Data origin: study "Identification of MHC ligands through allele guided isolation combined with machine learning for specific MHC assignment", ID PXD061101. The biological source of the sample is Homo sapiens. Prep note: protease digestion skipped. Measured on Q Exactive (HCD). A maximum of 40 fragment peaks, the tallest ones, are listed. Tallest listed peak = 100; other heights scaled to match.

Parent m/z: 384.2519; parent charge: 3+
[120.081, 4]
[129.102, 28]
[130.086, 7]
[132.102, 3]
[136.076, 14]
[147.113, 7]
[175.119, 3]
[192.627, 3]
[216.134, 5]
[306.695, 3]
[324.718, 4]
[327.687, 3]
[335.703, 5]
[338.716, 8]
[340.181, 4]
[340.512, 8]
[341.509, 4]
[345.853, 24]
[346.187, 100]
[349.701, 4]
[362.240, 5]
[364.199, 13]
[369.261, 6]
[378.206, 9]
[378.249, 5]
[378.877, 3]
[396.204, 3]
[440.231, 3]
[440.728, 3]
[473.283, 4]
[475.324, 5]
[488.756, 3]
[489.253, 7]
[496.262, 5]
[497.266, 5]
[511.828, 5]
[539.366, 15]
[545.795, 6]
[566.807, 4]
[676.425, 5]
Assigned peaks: 147.11 y1 +K, 362.24 y3 +SK, 475.32 y4 +I, 306.70 y5^2 +H, 369.26 b3 +RVL, 539.37 b5 +IG, 676.43 b6 +H, 338.72 b6^2, 129.10 y1-18, 130.09 y1-17, 120.08 b2-17^2, 378.25 precursor-18^3
Likeliest peptide: RVLIGHISKK
Conf.: 99%
Modified residues: none | Theoretical neutral mass: 1149.7346 Da | Explained intensity: 28% | Bonds covered: 5 of 9 | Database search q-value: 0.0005 | Precursor neutral mass: 1149.734 Da | Residues the ladder does not order: R1-L3, I4-G5, S8-K9